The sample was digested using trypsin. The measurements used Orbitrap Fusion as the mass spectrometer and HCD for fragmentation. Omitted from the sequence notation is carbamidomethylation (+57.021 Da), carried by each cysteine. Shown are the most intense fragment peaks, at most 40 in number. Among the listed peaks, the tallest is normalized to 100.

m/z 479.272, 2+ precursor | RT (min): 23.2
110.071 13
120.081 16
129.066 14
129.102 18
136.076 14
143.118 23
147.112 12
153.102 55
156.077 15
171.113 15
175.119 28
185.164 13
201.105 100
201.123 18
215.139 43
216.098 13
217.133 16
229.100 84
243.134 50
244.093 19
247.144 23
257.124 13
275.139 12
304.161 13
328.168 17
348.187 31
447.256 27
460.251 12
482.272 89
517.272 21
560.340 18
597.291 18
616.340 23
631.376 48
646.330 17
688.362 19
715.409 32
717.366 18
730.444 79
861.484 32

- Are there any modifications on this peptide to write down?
  No, there is none to report.

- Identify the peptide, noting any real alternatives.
  LEVVVNER - confident

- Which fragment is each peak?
  175.12 (y1) | 215.14 (a2) | 243.13 (b2) | 304.16 (y2) | 517.27 (y4) | 616.34 (y5) | 715.41 (y6)

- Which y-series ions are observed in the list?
  y1, y2, y4, y5 and y6.